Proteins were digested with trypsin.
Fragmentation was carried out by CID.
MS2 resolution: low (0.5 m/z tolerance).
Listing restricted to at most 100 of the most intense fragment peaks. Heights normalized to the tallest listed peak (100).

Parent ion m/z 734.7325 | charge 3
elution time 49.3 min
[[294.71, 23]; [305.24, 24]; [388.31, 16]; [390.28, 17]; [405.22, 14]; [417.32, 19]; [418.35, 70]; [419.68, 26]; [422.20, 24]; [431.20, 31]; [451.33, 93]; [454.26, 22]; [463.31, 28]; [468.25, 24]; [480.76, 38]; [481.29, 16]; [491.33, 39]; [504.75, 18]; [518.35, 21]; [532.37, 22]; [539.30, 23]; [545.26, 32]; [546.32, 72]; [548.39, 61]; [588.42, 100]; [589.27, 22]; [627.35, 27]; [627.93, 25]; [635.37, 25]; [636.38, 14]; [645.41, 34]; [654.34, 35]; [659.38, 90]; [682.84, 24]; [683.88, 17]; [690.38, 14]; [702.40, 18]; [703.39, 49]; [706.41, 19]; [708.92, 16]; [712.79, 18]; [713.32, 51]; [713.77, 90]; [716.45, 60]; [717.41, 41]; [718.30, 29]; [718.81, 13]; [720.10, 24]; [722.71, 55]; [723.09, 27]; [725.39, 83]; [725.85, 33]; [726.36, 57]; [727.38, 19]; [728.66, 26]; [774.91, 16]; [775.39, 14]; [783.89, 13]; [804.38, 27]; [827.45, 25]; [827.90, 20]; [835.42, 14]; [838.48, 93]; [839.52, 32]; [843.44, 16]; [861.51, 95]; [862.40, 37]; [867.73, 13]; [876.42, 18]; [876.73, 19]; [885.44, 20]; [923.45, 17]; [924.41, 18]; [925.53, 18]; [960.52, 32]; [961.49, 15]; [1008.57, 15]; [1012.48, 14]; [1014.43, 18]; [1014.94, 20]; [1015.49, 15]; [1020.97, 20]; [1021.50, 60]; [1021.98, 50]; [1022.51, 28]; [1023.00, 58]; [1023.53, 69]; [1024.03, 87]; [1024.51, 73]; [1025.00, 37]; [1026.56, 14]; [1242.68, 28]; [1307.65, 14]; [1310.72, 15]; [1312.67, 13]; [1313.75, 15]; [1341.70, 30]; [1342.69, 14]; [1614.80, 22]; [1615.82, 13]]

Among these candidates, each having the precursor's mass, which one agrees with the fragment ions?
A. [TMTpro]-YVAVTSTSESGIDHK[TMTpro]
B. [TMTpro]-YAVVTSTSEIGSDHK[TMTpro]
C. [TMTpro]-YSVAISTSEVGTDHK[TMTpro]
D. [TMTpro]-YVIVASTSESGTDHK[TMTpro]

C; [TMTpro]-YSVAISTSEVGTDHK[TMTpro].

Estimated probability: 99%
Ions assigned:
ion	m/z
y2++	294.71
y5++	431.20
y1	451.33
b1	468.25
y6++	480.76
b7-H2O++	504.75
y7++	545.26
b8-H2O++	548.39
y2	588.42
y2 M+1	589.27
b3	654.34
y10++	682.84
y3	703.39
b4	725.39
y12++	774.91
y4	804.38
b5	838.48
b5 M+1	839.52
y5-H2O	843.44
y5	861.51
y5 M+1	862.40
b14++	876.73
b6	925.53
y6	960.52
y6 M+1	961.49
b7-H2O	1008.57
b7	1026.56
b9	1242.68
b10	1341.70
b10 M+1	1342.69
b13	1614.80
b13 M+1	1615.82